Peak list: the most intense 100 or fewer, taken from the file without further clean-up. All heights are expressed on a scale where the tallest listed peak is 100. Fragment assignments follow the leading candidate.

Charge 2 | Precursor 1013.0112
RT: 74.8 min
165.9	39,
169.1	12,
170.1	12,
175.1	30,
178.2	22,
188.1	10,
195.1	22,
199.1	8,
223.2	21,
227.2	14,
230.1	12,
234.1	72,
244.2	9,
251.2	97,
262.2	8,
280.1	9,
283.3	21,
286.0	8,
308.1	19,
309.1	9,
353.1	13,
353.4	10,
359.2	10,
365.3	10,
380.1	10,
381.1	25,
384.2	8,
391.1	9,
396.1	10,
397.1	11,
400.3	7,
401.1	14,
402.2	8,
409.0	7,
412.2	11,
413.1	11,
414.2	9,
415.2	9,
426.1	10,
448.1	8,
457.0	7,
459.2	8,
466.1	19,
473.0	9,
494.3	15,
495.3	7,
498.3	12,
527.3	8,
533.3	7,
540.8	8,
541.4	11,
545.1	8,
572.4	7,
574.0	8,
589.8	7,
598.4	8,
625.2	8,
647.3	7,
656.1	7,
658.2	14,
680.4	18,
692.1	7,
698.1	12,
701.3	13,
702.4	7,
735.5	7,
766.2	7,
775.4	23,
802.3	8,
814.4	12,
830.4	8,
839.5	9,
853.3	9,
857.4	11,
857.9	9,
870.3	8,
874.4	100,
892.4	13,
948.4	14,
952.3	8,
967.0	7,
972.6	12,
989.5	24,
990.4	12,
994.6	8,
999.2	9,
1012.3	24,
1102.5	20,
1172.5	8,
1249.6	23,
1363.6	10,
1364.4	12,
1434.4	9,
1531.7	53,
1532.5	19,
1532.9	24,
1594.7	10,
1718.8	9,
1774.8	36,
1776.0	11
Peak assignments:
* 175.1 = y_1
* 533.3 = y_4
* 775.4 = y_8
* 874.4 = y_9
* 989.5 = y_10
* 1102.5 = y_11
* 1249.6 = y_12
* 625.2 = y_12++
* 1363.6 = y_13
* 1531.7 = y_15
* 766.2 = y_15++
* 1774.8 = y_18
* 251.2 = b_2
* 308.1 = b_3
* 365.3 = b_4
* 494.3 = b_5
* 1364.4 = b_14
* 286.0 = y_2-H2O
* 701.3 = y_7-NH3
* 857.4 = y_9-NH3
* 223.2 = a_2
* 280.1 = a_3
* 466.1 = a_5
* 702.4 = y_7-NH3 13C
* 990.4 = y_10 13C
* 1532.5 = y_15 13C
Top hit: LHGGEPANFLDVGGGATKER
Probability correct: 0.99
Modified residues: none; Elemental formula: C87H137N27O29; Share of listed intensity explained: 41%; Bond coverage: 13 of 19; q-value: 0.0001; Source protein: Succinate--CoA ligase [ADP-forming] subunit beta (sucC, P0A838); Taxon: Escherichia coli; Neutral mass: 2024.008 Da; Residues whose order the peaks leave open: L1-H2, P6-A7, G15-A16, T17-E19

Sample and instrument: Material from Escherichia coli was analysed. Sample conditions: material: cells. Peptides were produced with trypsin as the protease. What were the spectra measured on? Orbitrap Fusion Lumos. Low-resolution MS/MS; allow 0.5 m/z on fragment masses.